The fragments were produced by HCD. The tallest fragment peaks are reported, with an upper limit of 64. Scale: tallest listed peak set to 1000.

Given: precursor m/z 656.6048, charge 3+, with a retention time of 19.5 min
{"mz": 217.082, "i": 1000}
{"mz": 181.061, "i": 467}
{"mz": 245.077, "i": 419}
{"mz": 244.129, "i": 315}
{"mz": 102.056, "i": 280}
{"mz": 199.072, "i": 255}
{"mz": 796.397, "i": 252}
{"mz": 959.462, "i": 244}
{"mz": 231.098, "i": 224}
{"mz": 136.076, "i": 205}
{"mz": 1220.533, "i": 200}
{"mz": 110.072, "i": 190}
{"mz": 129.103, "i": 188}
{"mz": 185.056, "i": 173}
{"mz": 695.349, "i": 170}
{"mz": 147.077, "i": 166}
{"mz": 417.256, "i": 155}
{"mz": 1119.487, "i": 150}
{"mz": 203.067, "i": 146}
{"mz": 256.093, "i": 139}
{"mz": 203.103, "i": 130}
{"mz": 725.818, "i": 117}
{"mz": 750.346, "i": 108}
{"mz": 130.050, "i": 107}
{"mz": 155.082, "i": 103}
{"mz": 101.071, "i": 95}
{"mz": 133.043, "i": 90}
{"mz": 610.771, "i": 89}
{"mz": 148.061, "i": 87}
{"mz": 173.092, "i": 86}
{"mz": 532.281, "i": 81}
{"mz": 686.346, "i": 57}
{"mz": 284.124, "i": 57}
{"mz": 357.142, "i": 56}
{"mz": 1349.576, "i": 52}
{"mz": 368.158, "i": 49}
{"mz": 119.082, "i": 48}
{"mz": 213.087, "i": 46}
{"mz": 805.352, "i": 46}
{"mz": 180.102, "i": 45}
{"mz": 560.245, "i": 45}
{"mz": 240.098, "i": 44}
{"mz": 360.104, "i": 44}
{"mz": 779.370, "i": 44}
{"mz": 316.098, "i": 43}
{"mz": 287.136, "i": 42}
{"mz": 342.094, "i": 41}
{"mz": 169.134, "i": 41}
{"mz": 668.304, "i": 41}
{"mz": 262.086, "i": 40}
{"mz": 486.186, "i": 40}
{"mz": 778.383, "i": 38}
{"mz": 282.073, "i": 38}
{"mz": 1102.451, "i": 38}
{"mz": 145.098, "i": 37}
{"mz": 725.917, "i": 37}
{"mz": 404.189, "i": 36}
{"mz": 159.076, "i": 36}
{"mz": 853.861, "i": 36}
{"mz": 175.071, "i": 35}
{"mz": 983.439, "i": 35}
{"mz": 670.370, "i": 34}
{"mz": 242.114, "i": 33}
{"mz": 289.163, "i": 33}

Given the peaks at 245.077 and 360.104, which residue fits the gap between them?
The difference is 115.027, which corresponds to aspartate (D), residue mass 115.027.

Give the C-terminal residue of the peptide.
K = lysine.

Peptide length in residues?
The peptide is 16 residues long.

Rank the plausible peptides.
DEDSATETC(cam)YTYDRNK, almost certain, 99%

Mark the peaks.
a2	217.082
b2	245.077
y2-NH3	244.129
imm(E)	102.056
y6	796.397
y7	959.462
int TE	231.098
imm(Y)	136.076
y9	1220.533
y1-H2O	129.103
int DS-H2O	185.056
y5	695.349
y3	417.256
y8	1119.487
int DS	203.067
int TE-CO	203.103
y11^2+	725.818
int AT-H2O	155.082
imm(C(cam))	133.043
y9^2+	610.771
int AT	173.092
y4	532.281
y10	1349.576
int TE-H2O	213.087
y8^2+	560.245
b3	360.104
y6-NH3	779.370
b3-H2O	342.094
int TC(cam)	262.086
y6-H2O	778.383
y8-NH3	1102.451
int AT-CO	145.098
int SA	159.076
int DS-CO	175.071

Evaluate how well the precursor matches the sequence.
The computed m/z is 656.6023; the error is therefore +3.8 ppm.

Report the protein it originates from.
Immunoglobulin J chain (JCHAIN, P01591), residues 115 to 130.